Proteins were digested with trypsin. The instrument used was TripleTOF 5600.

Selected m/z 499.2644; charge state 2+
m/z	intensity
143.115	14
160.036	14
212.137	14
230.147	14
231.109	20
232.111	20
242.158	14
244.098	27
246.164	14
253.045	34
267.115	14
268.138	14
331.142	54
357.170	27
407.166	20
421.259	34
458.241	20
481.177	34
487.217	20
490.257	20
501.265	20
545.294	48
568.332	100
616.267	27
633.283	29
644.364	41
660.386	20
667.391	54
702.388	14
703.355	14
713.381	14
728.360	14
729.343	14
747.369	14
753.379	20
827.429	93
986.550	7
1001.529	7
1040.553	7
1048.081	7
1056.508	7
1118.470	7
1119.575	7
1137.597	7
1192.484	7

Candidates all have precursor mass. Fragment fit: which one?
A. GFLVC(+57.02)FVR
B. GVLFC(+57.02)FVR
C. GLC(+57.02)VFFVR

The answer is C. b and y ion matches: 1 for A, 2 for B and 5 for C.

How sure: 90%
Peak identities:
y4 568.33
y6 827.43
b3 331.14
y5 667.39
y3 421.26
precursor-H2O²⁺ 490.26